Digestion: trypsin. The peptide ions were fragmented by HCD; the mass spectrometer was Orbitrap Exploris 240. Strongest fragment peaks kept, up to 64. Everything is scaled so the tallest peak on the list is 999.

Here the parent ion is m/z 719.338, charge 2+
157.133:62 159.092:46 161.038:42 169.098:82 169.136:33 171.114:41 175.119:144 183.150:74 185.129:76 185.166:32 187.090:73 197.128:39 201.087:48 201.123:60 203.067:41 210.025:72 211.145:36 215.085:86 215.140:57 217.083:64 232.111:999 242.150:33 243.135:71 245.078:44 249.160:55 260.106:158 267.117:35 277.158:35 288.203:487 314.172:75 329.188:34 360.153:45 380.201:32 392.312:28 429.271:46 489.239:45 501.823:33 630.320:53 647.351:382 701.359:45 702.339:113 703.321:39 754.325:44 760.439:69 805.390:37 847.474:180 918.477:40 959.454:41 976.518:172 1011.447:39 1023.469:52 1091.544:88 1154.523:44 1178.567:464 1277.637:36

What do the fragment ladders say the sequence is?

The neutral mass is 1436.661 Da for the 2+ precursor at m/z 719.338.

The y ladder begins at 19.018 (water plus a proton) and is read from the C-terminus:
y1 175.119: +156.101 = R
y2 288.203: +113.084 = L/I
y 647.351: +359.148 = an unresolved gap
y 760.439: +113.088 = L/I
y 847.474: +87.035 = S
y 976.518: +129.044 = E
y 1091.544: +115.026 = D
y 1178.567: +87.023 = S
y 1277.637: +99.070 = V
From the final y ion to the full peptide (MH+): 160.03 = C(+57.02)

Combined: C[Carbamidomethyl]VSDESL{359.148}LR. These steps give only the mass of each gap. L is written for L/I.

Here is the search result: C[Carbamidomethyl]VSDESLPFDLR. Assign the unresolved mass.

359.148: PFD, 359.148 by calculation
Calculated mass 1436.661 Da; observed 1436.661 Da.

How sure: 99%
What each peak is: 175.119 y1, 183.150 int. LP-CO, 201.123 int. SL, 203.067 int. SD, 211.145 int. LP, 217.083 int. ES, 232.111 a2, 245.078 int. DE, 260.106 b2, 288.203 y2, 360.153 int. PFD, 630.320 y5-NH3, 647.351 y5, 760.439 y6, 847.474 y7, 976.518 y8, 1091.544 y9, 1178.567 y10, 1277.637 y11